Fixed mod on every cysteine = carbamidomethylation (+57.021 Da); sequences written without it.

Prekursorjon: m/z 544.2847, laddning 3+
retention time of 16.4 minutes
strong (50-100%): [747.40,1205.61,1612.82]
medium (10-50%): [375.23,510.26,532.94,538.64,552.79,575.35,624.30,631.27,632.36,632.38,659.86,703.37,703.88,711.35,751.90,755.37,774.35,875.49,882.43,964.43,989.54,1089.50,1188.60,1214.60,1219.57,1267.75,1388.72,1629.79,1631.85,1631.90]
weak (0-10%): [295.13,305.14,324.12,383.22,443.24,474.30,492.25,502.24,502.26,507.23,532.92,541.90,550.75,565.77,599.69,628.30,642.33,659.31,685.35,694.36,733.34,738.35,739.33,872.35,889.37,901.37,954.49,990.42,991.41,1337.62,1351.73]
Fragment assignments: y_3 375.23, y_4 474.30, y_5 575.35, y_6 632.38, y_7 747.40, y_8 875.49, y_9 989.54, y_10 2+ 552.79, y_11 1205.61, y_12 2+ 659.86, y_13 2+ 703.37, y_14 2+ 751.90, y_11-NH3 1188.60, y_13-NH3 1388.72, y_13-H2O 2+ 694.36, b_5-NH3 510.26, b_6-H2O 624.30, b_7-H2O 738.35, b_7-NH3 739.33, y_13 2+ M+1 703.88
Suggested sequence: QPSITDNKDGTVTVR (confidence 99%)
Molecular formula: C67H115N21O26 | Calculated monoisotopic mass: 1629.8322 Da | Share of listed intensity explained: 49% | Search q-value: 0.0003 | Source protein: Filamin-A (Flna, Q8BTM8) | Organism: Mus musculus | Termini: one end was not made by the enzyme | Residues whose order the peaks leave open: T13-R15

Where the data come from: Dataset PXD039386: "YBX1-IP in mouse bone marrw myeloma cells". Sample: Mus musculus. The sample: material: bone marrow myeloma cells; treatment: immunoprecipitation with anti-YBX1 antibody; extract: YBX1 immunoprecipitate, in-gel trypsin digest. The sample was digested using trypsin. Instrument: Q Exactive HF (fragmentation by CID).